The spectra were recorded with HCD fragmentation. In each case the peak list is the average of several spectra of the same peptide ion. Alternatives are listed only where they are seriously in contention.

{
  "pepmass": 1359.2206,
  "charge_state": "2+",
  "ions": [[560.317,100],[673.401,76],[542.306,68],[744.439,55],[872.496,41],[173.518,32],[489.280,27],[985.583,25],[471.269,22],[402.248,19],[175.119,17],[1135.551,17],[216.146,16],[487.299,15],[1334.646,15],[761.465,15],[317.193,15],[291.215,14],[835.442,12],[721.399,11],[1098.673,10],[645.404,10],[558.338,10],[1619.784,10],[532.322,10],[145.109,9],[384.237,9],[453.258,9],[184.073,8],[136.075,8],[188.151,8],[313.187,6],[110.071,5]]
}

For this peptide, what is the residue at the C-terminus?
Arginine (R)

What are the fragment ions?
136.08 is imm(Y), 145.11 is intact tag, 175.12 is y1, 188.15 is a1, 216.15 is b1, 313.19 is int IAQ, 317.19 is y3, 384.24 is b3-H2O, 402.25 is b3, 471.27 is b4-H2O, 487.30 is y5, 489.28 is b4, 532.32 is a5, 542.31 is b5-H2O, 558.34 is y6, 560.32 is b5, 645.40 is a6, 673.40 is b6, 721.40 is y7, 744.44 is b7, 835.44 is y8, 872.50 is b8, 985.58 is b9, 1098.67 is b10, 1135.55 is y11, 1334.65 is y13, 1619.78 is y16

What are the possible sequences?
1) [iTRAQ4plex]-AVSSAIAQLLGEVAQGNENYAGIAAR (99%)

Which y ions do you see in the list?
y1, y3, y5, y6, y7, y8, y11, y13 and y16.

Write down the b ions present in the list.
b1, b3, b4, b5, b6, b7, b8, b9 and b10.